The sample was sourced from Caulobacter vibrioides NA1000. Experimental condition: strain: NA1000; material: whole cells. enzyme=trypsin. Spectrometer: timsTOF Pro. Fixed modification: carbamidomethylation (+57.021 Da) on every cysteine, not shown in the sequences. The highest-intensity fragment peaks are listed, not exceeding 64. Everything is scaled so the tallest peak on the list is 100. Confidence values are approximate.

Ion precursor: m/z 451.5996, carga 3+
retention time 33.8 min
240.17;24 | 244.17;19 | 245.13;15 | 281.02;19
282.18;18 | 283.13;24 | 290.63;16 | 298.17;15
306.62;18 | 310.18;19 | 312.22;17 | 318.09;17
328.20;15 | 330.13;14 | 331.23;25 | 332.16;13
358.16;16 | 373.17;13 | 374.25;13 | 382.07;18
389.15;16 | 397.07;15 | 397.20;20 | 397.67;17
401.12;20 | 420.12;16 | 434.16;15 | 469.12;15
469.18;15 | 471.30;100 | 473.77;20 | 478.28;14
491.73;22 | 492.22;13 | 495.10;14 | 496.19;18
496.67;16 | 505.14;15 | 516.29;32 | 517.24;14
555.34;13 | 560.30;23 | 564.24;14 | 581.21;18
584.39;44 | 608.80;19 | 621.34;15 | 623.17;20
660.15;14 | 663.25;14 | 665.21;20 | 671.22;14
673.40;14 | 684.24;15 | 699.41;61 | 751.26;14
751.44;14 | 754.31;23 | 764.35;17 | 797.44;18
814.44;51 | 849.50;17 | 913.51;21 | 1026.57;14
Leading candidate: LNVLVDDLPAKR (0.99)
Modified residues: none
Share of listed intensity explained: 29%
Source protein: DNA repair protein RecN (CCNA_02062, A0A0H3C835)
Species: Caulobacter vibrioides
Fragment assignments:
m/z 374.25: y3
m/z 471.30: y4
m/z 584.39: y5
m/z 699.41: y6
m/z 814.44: y7
m/z 913.51: y8
m/z 1026.57: y9
m/z 310.18: b3-NH3
m/z 282.18: internal LPA
m/z 330.13: internal VDD
m/z 397.20: internal DLPA